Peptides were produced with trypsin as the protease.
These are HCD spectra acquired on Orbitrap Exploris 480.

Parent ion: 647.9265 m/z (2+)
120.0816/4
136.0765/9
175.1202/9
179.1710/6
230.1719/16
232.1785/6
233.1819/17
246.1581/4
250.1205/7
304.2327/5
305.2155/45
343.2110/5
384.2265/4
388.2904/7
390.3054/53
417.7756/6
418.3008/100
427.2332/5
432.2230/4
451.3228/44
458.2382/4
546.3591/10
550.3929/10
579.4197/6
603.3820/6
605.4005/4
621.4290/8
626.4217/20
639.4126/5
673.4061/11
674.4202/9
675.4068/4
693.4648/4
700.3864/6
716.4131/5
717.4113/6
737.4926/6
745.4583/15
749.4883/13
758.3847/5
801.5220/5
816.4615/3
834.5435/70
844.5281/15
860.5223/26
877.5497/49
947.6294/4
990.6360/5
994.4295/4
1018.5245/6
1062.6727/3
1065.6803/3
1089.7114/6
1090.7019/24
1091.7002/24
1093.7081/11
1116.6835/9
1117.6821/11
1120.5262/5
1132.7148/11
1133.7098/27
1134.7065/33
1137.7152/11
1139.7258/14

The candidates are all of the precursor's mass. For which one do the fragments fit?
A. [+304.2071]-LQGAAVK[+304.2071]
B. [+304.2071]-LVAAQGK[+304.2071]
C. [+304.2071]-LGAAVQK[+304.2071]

Final answer: A, [+304.2071]-LQGAAVK[+304.2071].

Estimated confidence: confident
Fragment assignments: 305.2155 (intact tag) | 390.3054 (a1) | 418.3008 (b1) | 451.3228 (y1) | 546.3591 (b2) | 550.3929 (y2) | 603.3820 (b3) | 621.4290 (y3) | 639.4126 (parent-NH3^2) | 674.4202 (b4) | 745.4583 (b5) | 749.4883 (y5) | 844.5281 (b6) | 860.5223 (y6-NH3) | 877.5497 (y6)